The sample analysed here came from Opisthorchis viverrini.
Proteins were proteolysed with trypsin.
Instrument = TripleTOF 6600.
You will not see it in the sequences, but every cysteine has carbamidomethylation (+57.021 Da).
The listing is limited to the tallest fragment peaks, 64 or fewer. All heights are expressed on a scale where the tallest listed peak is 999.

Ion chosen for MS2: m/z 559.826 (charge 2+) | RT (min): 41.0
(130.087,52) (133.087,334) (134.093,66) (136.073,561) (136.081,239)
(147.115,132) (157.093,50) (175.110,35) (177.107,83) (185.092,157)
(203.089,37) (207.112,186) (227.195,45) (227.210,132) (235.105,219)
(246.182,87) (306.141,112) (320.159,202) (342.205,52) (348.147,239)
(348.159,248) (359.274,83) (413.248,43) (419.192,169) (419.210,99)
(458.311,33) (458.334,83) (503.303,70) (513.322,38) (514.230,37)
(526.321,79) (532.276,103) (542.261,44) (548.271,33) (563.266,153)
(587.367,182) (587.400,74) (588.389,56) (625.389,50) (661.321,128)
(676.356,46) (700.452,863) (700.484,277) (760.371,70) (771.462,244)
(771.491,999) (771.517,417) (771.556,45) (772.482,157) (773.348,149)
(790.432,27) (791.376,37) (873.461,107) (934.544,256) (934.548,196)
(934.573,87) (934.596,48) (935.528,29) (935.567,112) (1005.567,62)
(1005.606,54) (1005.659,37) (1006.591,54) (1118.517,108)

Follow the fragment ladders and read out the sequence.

A neutral mass of 1117.637 Da follows from the precursor at m/z 559.826 with charge 2+.

Starting from water plus a proton (19.018), the y series reads from the C-terminus:
y1 147.115: +128.097 = K
y2 246.182: +99.067 = V
y4 458.334: +212.152 = a gap consistent with L/I + V
y5 587.367: +129.033 = E
y6 700.452: +113.085 = L/I
y7 771.491: +71.039 = A
y8 934.573: +163.082 = Y
y9 1005.606: +71.033 = A
Remainder from the last y ion to MH+: 113.04 = A with the terminal +42.01

b ladder (N-terminus first), start = proton (1.007):
b2 185.092: +184.085 = a gap consistent with P + S
b3 348.159: +163.067 = Y
b4 419.192: +71.033 = A
b5 532.276: +113.084 = L/I
b6 661.321: +129.045 = E
b8 873.461: +212.140 = a gap consistent with L/I + V
From the last b ion to the whole peptide (MH+, less water): 227.17 = a gap consistent with K + V

What the steps support is [Acetyl]-AAYALE(212.140 Da)VK; they leave the rest open. Each L may be isoleucine.

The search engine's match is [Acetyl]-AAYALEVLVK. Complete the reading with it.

The gap of 212.140 is VL, calculated 212.152.
Whole peptide: calculated 1117.638 Da, measured 1117.637.

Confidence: 0.99
Assignments: 130.087 y1-NH3, 136.073 imm Y, 147.115 y1, 185.092 b2, 246.182 y2, 320.159 a3, 342.205 internal LEV, 348.159 b3, 419.192 b4, 458.334 y4, 503.303 y9(2+), 532.276 b5, 587.367 y5, 661.321 b6, 700.452 y6, 771.491 y7, 873.461 b8, 934.573 y8, 1005.606 y9